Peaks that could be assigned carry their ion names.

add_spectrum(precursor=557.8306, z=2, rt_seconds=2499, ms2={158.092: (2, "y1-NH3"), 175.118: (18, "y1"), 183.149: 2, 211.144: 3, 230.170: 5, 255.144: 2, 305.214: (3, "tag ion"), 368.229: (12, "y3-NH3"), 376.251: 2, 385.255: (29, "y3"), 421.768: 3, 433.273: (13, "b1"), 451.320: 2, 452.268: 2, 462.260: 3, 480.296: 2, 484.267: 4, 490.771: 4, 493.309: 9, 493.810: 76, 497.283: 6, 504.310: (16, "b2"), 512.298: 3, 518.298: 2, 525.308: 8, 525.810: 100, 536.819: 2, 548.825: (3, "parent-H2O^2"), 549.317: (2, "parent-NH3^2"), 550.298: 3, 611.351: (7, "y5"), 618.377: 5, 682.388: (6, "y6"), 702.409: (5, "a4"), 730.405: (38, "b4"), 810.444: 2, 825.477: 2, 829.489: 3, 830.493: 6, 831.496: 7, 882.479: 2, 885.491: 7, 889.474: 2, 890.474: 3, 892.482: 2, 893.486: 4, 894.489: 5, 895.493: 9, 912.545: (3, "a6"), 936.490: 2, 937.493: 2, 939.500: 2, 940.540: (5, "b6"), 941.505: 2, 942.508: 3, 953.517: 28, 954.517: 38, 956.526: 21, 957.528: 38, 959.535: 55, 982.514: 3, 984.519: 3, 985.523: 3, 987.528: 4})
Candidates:
#1 (tmtpro)-QAPEPLR | 0.70
#2 none of these | 0.30

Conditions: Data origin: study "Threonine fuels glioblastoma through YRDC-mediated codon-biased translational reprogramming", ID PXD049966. The sample was prepared from Homo sapiens. Sample details: strain: GSC456; material: glioblastoma stem cells; health: glioblastoma; fraction: 04. Proteolytic enzyme: trypsin. The instrument in this experiment was Orbitrap Fusion Lumos; ions were fragmented by HCD.